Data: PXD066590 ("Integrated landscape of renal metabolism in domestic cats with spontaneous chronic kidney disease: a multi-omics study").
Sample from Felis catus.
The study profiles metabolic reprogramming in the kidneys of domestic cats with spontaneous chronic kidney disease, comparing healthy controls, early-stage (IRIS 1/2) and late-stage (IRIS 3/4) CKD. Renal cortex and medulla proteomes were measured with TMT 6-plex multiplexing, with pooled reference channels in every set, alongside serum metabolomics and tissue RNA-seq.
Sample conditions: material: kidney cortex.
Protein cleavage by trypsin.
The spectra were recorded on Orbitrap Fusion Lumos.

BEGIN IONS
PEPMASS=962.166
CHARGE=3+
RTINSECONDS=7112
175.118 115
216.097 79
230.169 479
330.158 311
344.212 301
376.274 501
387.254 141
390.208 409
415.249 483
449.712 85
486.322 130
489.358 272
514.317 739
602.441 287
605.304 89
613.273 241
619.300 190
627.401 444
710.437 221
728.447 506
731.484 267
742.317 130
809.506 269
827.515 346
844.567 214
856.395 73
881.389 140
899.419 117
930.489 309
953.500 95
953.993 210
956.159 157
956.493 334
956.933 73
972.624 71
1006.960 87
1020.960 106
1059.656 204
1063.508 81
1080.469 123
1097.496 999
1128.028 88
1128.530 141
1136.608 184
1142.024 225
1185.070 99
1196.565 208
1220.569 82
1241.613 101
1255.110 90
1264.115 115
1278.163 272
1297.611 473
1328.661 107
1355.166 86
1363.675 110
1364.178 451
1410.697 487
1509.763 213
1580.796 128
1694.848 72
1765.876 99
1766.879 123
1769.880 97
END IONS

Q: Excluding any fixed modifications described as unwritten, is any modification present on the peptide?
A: Yes; acetylation on the N-terminus, carbamidomethylation on C14 and a TMT 6/10/11-plex tag on K24.

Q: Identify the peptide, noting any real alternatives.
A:
1) (ac)-MRPGEERPLEGGAC(cam)SGVSQLELLK(tmt)	0.99

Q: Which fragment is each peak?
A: 376.274 y1 | 489.358 y2 | 602.441 y3 | 731.484 y4 | 844.567 y5 | 972.624 y6 | 1059.656 y7 | 1136.608 y19^2 | 1278.163 y22^2 | 330.158 b2 | 613.273 b5 | 742.317 b6 | 449.712 b7^2 | 619.300 b10^2 | 956.933 b18^2 | 1020.960 b19^2 | 1142.024 b21^2 | 1255.110 b23^2 | 881.389 b7-NH3 | 1220.569 b10-NH3 | 956.159 p-H2O^3 | 956.493 p-NH3^3 | 230.169 cleaved tag

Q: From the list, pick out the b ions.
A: b2, b5, b6, b7, b10, b18, b19, b21 and b23.

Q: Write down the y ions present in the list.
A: y1, y2, y3, y4, y5, y6, y7, y19 and y22.

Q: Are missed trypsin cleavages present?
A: Missed sites: 0.